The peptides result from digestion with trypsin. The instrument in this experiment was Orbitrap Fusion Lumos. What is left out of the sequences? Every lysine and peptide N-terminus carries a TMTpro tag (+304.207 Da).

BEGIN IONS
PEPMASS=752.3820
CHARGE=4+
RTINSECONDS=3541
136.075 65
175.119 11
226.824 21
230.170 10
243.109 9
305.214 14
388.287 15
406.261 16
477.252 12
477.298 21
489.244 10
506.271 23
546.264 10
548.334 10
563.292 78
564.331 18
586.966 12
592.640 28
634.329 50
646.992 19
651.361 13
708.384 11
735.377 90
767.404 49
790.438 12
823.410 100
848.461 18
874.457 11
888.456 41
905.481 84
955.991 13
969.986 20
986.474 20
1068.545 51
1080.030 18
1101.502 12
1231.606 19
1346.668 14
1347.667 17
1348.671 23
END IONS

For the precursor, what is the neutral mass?
Taking the proton mass 1.00728 off the m/z and then multiplying by 4 gives 3005.499 Da.

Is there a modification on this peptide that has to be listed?
Yes. Reportable: deamidation on N8.

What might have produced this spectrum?
TASSGDYN(+0.98)KNQYYGITAGPAYR [probable]

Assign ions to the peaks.
175.119 y1; 506.271 y4; 563.292 y5; 634.329 y6; 735.377 y7; 848.461 y8; 905.481 y9; 1068.545 y10; 1231.606 y11; 406.261 b1; 477.298 b2; 564.331 b3; 651.361 b4; 708.384 b5; 823.410 b6; 986.474 b7; 1101.502 b8; 767.404 b9²⁺; 888.456 b11²⁺; 969.986 b12²⁺; 1080.030 b14²⁺; 489.244 y4-NH3; 546.264 y5-NH3; 243.109 int(NQ); 548.334 int(N(+0.98)K); 790.438 int(N(+0.98)KNQ); 136.075 immonium Y; 305.214 whole tag

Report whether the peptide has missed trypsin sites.
The count is 1, after K9.

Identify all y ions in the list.
y1, y4, y5, y6, y7, y8, y9, y10 and y11.